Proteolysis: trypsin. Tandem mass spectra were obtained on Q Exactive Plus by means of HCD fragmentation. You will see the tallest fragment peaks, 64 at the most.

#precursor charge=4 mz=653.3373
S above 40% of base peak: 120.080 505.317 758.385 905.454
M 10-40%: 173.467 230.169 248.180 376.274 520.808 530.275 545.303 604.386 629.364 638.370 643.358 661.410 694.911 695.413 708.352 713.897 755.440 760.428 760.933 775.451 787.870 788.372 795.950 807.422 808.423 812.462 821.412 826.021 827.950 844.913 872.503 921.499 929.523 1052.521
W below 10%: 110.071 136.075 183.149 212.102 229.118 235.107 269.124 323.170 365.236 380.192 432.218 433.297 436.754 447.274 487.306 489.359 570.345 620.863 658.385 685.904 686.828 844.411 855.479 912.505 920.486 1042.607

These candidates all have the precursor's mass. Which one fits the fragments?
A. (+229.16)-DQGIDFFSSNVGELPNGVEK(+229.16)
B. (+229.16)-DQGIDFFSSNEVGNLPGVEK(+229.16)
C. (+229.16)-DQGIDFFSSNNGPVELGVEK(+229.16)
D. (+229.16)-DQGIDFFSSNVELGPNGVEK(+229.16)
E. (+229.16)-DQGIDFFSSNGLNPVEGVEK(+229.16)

Which one? D, (+229.16)-DQGIDFFSSNVELGPNGVEK(+229.16). Matched b and y ions stand at 12 for A, 10 for B, 9 for C, 14 for D and 9 for E.

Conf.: 99%
Ions assigned: 120.08 = immonium F | 212.10 = int. PN | 229.12 = int. ID | 230.17 = tag ion | 235.11 = int. FS | 269.12 = int. GPN | 376.27 = y(1) | 436.75 = y(6)²⁺ | 487.31 = y(2)-H2O | 505.32 = y(2) | 530.28 = b(3) | 604.39 = y(3) | 643.36 = b(4) | 661.41 = y(4) | 758.39 = b(5) | 775.45 = y(5) | 855.48 = y(6)-NH3 | 872.50 = y(6) | 905.45 = b(6) | 929.52 = y(7) | 1042.61 = y(8) | 1052.52 = b(7)